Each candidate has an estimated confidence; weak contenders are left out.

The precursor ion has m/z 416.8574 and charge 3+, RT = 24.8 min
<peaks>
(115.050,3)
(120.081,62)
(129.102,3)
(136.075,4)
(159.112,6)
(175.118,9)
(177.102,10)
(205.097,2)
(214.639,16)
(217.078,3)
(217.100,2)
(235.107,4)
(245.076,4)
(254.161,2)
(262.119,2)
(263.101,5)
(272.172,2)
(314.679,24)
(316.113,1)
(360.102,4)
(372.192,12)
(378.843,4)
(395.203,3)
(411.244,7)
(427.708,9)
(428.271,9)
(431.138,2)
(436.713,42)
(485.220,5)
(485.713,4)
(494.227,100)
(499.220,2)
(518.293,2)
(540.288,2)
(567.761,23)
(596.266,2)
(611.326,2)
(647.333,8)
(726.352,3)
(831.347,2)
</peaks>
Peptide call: GGFDEDAEPRR
Reliability: 99%
Mass error: -2.2 ppm; Bonds covered: 8 of 10; Taxon: Homo sapiens; Measured neutral mass: 1247.550 Da; Residues the ladder does not order: A7-E8, P9-R10
Peaks accounted for: 175.118 is y1, 428.271 is y3, 214.639 is y3(2+), 314.679 is y5(2+), 372.192 is y6(2+), 436.713 is y7(2+), 494.227 is y8(2+), 567.761 is y9(2+), 378.843 is y9(3+), 596.266 is y10(2+), 115.050 is b2, 262.119 is b3, 411.244 is y3-17, 540.288 is y4-17, 611.326 is y5-17, 726.352 is y6-17, 427.708 is y7-18(2+), 485.220 is y8-18(2+), 485.713 is y8-17(2+), 177.102 is GF-28 internal, 205.097 is GF internal, 235.107 is FD-28 internal, 245.076 is DE internal, 254.161 is PR internal, 263.101 is FD internal, 316.113 is EDA internal, 360.102 is DED internal, 431.138 is DEDA internal, 120.081 is immonium F

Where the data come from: Species: Homo sapiens. The method of fragmentation was HCD.